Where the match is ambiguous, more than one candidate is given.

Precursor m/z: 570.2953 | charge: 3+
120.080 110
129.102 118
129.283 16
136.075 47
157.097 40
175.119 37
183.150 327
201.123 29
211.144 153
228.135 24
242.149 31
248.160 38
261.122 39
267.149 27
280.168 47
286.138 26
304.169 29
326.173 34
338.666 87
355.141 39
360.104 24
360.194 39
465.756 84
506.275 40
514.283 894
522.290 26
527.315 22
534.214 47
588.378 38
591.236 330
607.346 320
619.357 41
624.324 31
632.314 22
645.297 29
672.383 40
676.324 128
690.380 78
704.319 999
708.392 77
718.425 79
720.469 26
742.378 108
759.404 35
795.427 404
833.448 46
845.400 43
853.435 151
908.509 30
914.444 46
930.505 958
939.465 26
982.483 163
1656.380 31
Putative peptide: (-17.03)-QGPMHGLPISTPYVTK (high, 99%)
Formula: C78H121N19O22S
Precursor mass error: -0.8 ppm
Explained intensity: 40%
Bonds covered: 8 of 15
Precursor neutral mass: 1707.864 Da
Peak identities:
129.10 y_1-H2O
136.08 imm(Y)
248.16 y_2
286.14 internal STP
360.19 internal PYV
534.21 b_5
591.24 b_6
607.35 y_5
676.32 a_7
690.38 y_6-H2O
704.32 b_7
708.39 y_6
795.43 y_7
908.51 y_8

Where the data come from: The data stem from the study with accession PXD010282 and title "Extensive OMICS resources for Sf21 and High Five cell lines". The study covers Spodoptera frugiperda and Trichoplusia ni. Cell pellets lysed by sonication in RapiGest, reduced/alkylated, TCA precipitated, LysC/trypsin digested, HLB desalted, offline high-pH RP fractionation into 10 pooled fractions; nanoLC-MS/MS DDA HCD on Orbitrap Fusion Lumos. Sample details: strain: High Five; material: cells; extract: tryptic peptides, high pH reversed-phase prefractionated; method: MaxQuant Andromeda peak list, HCD FTMS. Peptides were produced with trypsin as the protease. Peaks come from MaxQuant's processed lists, in which most multiply charged fragments are given as 1+.